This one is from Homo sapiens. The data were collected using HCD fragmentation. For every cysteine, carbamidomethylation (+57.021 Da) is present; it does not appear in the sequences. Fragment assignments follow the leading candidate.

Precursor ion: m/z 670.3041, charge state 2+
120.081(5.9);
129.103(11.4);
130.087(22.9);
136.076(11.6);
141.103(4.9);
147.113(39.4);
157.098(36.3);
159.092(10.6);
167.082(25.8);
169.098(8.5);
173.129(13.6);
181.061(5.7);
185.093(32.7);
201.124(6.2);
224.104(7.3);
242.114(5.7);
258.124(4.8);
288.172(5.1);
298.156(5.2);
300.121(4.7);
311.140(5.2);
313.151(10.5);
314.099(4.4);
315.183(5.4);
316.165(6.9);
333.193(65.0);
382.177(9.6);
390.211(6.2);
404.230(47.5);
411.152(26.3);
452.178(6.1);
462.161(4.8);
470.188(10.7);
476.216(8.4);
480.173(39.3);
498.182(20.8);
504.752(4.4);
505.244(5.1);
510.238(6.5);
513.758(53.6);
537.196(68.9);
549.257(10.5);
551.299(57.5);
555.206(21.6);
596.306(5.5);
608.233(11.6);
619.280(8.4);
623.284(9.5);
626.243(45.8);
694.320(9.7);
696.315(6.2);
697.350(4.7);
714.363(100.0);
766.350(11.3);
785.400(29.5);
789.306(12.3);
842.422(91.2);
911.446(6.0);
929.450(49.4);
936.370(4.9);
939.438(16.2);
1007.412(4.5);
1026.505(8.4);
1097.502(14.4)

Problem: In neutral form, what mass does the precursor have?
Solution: Applying (m/z − 1.00728) × 2 yields 1338.594 Da.

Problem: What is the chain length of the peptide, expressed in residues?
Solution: Its length is 12 residues.

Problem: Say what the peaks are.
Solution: 147.11 is y1 +K; 333.19 is y2 +W; 404.23 is y3 +A; 551.30 is y4 +F; 714.36 is y5 +Y; 785.40 is y6 +A; 842.42 is y7 +G; 929.45 is y8 +S; 1026.51 is y9 +P; 513.76 is y9^2; 314.10 is b3 +[-17.0265]-QSD; 411.15 is b4 +P; 498.18 is b5 +S; 555.21 is b6 +G; 626.24 is b7 +A; 789.31 is b8 +Y; 936.37 is b9 +F; 1007.41 is b10 +A; 129.10 is y1-H2O; 130.09 is y1-NH3; 315.18 is y2-H2O; 316.17 is y2-NH3; 911.45 is y8-H2O; 504.75 is y9-H2O^2; 505.24 is y9-NH3^2; 181.06 is b2-H2O; 480.17 is b5-H2O; 537.20 is b6-H2O; 608.23 is b7-H2O; 470.19 is a5; 157.10 is internal-PS-CO; 167.08 is internal-PS-H2O; 185.09 is internal-PS; 224.10 is internal-PSG-H2O; 242.11 is internal-PSG; 258.12 is internal-AW; 300.12 is internal-SDP; 311.14 is internal-YF; 313.15 is internal-PSGA; 382.18 is internal-AYF; 476.22 is internal-PSGAY; 623.28 is internal-PSGAYF; 120.08 is imm F; 136.08 is imm Y; 159.09 is imm W

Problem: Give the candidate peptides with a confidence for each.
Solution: [-17.0265]-QSDPSGAYFAWK - 99%

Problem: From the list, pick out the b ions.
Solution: b3, b4, b5, b6, b7, b8, b9 and b10.

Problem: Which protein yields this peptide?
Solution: Proteasome subunit alpha type-2 (PSMA2, P25787), residues 148 to 159.